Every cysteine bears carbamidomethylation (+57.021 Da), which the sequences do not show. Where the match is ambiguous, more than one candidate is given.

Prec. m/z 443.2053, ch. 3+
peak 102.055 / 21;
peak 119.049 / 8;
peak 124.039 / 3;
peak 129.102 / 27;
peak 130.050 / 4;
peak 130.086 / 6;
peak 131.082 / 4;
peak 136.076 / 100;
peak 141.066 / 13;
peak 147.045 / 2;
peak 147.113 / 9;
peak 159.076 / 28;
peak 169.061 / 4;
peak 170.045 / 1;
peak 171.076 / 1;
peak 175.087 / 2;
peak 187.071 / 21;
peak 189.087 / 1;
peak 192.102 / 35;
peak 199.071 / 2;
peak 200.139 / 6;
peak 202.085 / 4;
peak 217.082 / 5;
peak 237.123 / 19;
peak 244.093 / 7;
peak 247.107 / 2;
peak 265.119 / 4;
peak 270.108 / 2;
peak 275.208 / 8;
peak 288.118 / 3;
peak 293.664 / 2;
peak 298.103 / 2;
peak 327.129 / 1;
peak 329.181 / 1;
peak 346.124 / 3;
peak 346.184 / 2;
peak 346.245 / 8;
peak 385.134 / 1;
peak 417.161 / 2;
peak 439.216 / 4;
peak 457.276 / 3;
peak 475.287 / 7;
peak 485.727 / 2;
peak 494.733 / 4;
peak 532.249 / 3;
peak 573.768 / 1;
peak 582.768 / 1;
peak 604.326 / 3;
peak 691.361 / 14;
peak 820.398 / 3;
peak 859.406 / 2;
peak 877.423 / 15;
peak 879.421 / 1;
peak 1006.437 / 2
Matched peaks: 102.06 (imm(E)), 129.10 (y1-H2O), 130.09 (y1-NH3), 131.08 (int TG-CO), 136.08 (imm(Y)), 141.07 (int TG-H2O), 147.11 (y1), 159.08 (int TG), 169.06 (int GE-H2O), 187.07 (int GE), 189.09 (int ES-CO), 199.07 (int ES-H2O), 200.14 (int AK), 217.08 (int ES), 237.12 (a2), 244.09 (int GEG), 247.11 (b2-H2O), 265.12 (b2), 270.11 (int TGE-H2O), 275.21 (y2), 288.12 (int TGE), 293.66 (y5-H2O^2), 329.18 (int EAK), 346.12 (int ESE), 346.18 (y6^2), 346.25 (y3), 417.16 (int SEEA), 439.22 (y8^2), 457.28 (y4-H2O), 475.29 (y4), 494.73 (y9-H2O^2), 532.25 (y10^2), 573.77 (y11-H2O^2), 582.77 (y11^2), 604.33 (y5), 691.36 (y6), 820.40 (y7), 877.42 (y8)
Candidate peptides:
1. YTGEGESEEAKK (99%)
Chemical formula: C55H86N14O24 | Calculated mass: 1326.5939 Da | Precursor error: +0.1 ppm | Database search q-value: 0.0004 | Residues the ladder does not order: G3-E4

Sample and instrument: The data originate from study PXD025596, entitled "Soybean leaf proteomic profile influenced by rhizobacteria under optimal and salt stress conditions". The sample was sourced from Glycine max. The peptides come from proteins digested with trypsin. Instrument = Q Exactive HF.